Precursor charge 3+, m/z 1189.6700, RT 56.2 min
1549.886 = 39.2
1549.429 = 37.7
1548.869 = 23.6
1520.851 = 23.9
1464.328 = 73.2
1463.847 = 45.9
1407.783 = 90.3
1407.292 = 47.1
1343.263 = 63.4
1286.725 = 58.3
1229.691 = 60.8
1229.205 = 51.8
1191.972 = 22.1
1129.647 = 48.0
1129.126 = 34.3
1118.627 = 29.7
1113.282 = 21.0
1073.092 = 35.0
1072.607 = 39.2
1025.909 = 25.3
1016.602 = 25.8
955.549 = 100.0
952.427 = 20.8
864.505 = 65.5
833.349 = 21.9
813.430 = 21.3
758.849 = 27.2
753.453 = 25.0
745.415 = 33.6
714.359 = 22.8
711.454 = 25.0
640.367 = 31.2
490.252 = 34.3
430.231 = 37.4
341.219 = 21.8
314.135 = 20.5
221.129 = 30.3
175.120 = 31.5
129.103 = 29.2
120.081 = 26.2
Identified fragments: 175.120 is y1 | 864.505 is y16++ | 1072.607 is y20++ | 1129.126 is y21++ | 1229.205 is y23++ | 1286.725 is y24++ | 1343.263 is y25++ | 1407.292 is y26++ | 1463.847 is y27++ | 1548.869 is y29++ | 1118.627 is y31+++ | 341.219 is b3 | 640.367 is b6 | 753.453 is b7 | 314.135 is ESP internal | 1407.783 is y26++ 13C
Possible peptides:
1) VLQEGLLQLDSILSSLEPLHRPIESPGGSVLLR as its M+1 isotope (moderate)
2) VLQEGLLQ[+0.9840]LDSILSSLEPLHRPIESPGGSVLLR (very weak)
Protein: E3 ubiquitin-protein ligase HUWE1 (HUWE1, Q7Z6Z7); Organism: Homo sapiens; Observed mass: 3565.988 Da (M+1 peak)

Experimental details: The sample originates from Homo sapiens. Proteolytic enzyme: trypsin. Fragmentation was carried out by HCD.